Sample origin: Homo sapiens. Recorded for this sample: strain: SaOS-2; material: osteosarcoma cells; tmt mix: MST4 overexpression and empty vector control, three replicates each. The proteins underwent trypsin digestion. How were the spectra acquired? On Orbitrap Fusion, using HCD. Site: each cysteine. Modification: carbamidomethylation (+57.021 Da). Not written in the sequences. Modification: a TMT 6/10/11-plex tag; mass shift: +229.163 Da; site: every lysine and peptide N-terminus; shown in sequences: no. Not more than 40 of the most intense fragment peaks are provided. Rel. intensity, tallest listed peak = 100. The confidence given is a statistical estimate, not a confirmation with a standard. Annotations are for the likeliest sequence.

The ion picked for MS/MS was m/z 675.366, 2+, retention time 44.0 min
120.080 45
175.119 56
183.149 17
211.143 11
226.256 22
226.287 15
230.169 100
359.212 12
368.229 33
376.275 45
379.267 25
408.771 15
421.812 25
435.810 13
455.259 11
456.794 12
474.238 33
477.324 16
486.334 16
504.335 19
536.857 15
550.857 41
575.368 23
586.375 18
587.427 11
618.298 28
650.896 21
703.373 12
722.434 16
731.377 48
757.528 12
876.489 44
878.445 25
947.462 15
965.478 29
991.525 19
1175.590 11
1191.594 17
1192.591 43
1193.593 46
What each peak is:
- y1 +R, 175.119
- y8, 876.489
- y9 +D, 991.525
- b1 +E, 359.212
- b2 +D, 474.238
- b4 +SG, 618.298
- b5 +L, 731.377
- b6 +F, 878.445
- b7 +S, 965.478
- y3-17, 368.229
- y4-17, 455.259
- b7-18, 947.462
- immonium F, 120.080
- tag ion, 230.169
ID: EDSGLFSPIR, 99%
Calculated mass: 1348.7190 Da; Explained intensity: 48%; Cleavages seen: 7 of 9; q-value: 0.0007; Taxon: Homo sapiens; Observed mass: 1348.717 Da; Order taken from the database: S3-G4, P8-I9